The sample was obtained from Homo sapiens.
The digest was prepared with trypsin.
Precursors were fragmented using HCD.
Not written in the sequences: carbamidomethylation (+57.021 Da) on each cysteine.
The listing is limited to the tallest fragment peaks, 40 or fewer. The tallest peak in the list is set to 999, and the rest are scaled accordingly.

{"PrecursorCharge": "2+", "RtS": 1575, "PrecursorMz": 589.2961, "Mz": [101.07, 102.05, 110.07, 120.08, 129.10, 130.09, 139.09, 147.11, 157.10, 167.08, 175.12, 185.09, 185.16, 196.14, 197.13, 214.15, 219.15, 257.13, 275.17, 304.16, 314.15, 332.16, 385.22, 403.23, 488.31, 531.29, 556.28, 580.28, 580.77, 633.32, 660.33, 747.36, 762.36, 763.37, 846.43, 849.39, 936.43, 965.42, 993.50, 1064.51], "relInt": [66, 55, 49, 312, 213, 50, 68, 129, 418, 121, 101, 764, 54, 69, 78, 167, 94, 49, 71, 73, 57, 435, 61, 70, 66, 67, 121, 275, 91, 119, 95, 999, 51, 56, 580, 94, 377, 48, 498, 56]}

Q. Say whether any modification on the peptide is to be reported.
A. Yes. Modification entry: acetylation on the N-terminus.

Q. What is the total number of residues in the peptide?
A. 10 residues long.

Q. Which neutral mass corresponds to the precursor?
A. 1176.578 Da, which is the difference m/z − 1.00728 multiplied by 2.

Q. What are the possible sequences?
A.
* (ac)-AAFVSEQQQK - 99%

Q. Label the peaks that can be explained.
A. 101.07: immonium Q, 102.05: immonium E, 120.08: immonium F, 129.10: y1-H2O, 130.09: y1-NH3, 147.11: y1, 157.10: a2, 167.08: b2-H2O, 185.09: b2, 275.17: y2, 304.16: a3, 314.15: b3-H2O, 332.16: b3, 385.22: y3-H2O, 403.23: y3, 531.29: y4, 660.33: y5, 747.36: y6, 846.43: y7, 993.50: y8